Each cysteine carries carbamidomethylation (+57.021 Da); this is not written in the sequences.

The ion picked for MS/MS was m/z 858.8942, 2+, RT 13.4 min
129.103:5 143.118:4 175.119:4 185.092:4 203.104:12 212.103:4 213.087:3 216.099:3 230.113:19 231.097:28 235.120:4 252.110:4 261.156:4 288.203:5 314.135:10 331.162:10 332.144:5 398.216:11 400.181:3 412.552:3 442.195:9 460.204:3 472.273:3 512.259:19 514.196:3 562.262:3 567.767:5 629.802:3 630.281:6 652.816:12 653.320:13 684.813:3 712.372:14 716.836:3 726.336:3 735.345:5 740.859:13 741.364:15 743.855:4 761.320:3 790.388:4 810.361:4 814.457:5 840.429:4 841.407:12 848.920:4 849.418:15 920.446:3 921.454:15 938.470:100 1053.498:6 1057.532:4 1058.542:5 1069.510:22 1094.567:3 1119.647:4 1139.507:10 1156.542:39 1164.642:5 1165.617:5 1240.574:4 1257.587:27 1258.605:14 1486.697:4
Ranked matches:
1. TETQTSMPETVNHNK | 99%
Calculated monoisotopic mass: 1715.7785 Da; Mass error: -2.7 ppm; Backbone bonds with an ion: 11 of 14; From protein: Ras and Rab interactor 2 (RIN2, Q8WYP3); Position in protein: 328-342; Organism: Homo sapiens; Residues whose order the peaks leave open: T1-E2, T10-V11, N14-K15
Peak labels:
mz,ion
261.156,y(2)
398.216,y(3)
512.259,y(4)
712.372,y(6)
841.407,y(7)
938.470,y(8)
1069.510,y(9)
1156.542,y(10)
1257.587,y(11)
1486.697,y(13)
743.855,y(13)++
231.097,b(2)
332.144,b(3)
460.204,b(4)
129.103,y(1)-H2O
1139.507,y(10)-NH3
1240.574,y(11)-NH3
684.813,y(12)-NH3++
735.345,y(13)-NH3++
213.087,b(2)-H2O
314.135,b(3)-H2O
442.195,b(4)-H2O
630.281,b(6)-H2O
761.320,b(7)-H2O
203.104,a(2)
212.103,int TQ-H2O
230.113,int TQ
252.110,int NH
331.162,int TQT

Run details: The sample was prepared from Homo sapiens. Sample conditions: run type: fraction series; strain: MHCC97H; material: cells; health: hepatocellular carcinoma; method: Q Exactive, data-dependent LC-MS/MS; fraction: fraction 18. The peptide ions were fragmented by HCD.